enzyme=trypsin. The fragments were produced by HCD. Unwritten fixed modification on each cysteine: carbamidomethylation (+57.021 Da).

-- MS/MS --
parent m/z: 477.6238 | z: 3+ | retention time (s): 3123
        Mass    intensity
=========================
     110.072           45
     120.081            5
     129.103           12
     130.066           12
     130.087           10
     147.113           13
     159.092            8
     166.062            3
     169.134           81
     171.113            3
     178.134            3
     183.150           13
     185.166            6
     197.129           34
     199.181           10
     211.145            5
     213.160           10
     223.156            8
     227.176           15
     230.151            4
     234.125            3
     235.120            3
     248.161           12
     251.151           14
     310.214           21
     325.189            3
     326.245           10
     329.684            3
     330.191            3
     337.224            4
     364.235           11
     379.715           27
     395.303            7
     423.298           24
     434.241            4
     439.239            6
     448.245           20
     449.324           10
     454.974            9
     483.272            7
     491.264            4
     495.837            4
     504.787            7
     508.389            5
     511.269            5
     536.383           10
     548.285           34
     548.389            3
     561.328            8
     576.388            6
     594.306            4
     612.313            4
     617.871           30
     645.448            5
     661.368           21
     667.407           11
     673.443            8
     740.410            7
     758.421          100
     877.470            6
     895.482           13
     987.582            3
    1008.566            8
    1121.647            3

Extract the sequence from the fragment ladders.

Precursor m/z 477.6238, charge 3+, neutral mass 1429.850 Da.

Start at 19.018 (water plus a proton) and follow the y series from the C-terminus:
y1 147.113: +128.095 = K
y2 248.161: +101.048 = T
y3 434.241: +186.080 = W
y4 491.264: +57.023 = G
y5 548.285: +57.021 = G
y6 661.368: +113.083 = L/I
y7 758.421: +97.053 = P
y8 895.482: +137.061 = H
y9 1008.566: +113.084 = L/I
y10 1121.647: +113.081 = L/I
Remainder from the last y ion to MH+: 309.21 = a gap of unknown composition

The b series is read from the N-terminus and starts from a proton (1.007):
b2 197.129: +196.122 = tentatively P + V, order unknown
b3 310.214: +113.085 = L/I
b4 423.298: +113.084 = L/I
b5 536.383: +113.085 = L/I
b6 673.443: +137.060 = H

Partial sequence: <196.122>LLLHPLGGWTK. Any L could be I.

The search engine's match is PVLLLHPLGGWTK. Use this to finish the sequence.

PV accounts for the 196.122 gap (calc. 196.121).
Peptide mass: 1429.845 Da (calculated).

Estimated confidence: 99%
Fragment assignments: 758.421 = y7; 169.134 = a2; 110.072 = immonium H; 548.285 = y5; 197.129 = b2; 617.871 = y11²⁺; 379.715 = y7²⁺; 423.298 = b4; 661.368 = y6; 310.214 = b3; 448.245 = y8²⁺; 227.176 = LL internal; 251.151 = LH internal; 183.150 = PL-CO internal; 147.113 = y1; 895.482 = y8; 129.103 = y1-H2O; 248.161 = y2; 667.407 = y12²⁺; 364.235 = LLH internal; 130.087 = y1-NH3; 213.160 = VL internal; 536.383 = b5; 326.245 = VLL internal; 199.181 = LL-CO internal; 561.328 = y10²⁺; 673.443 = b6; 223.156 = LH-CO internal; 1008.566 = y9; 159.092 = immonium W; 395.303 = a4; 504.787 = y9²⁺; 740.410 = y7-H2O; 877.470 = y8-H2O; 439.239 = y8-H2O²⁺; 185.166 = VL-CO internal; 508.389 = a5; 645.448 = a6; 211.145 = PL internal; 511.269 = PLGGW internal; 337.224 = b6²⁺; 491.264 = y4; 230.151 = y2-H2O; 434.241 = y3; 612.313 = PLGGWT internal; 235.120 = HP internal; 325.189 = PLGG internal; 171.113 = LG internal; 1121.647 = y10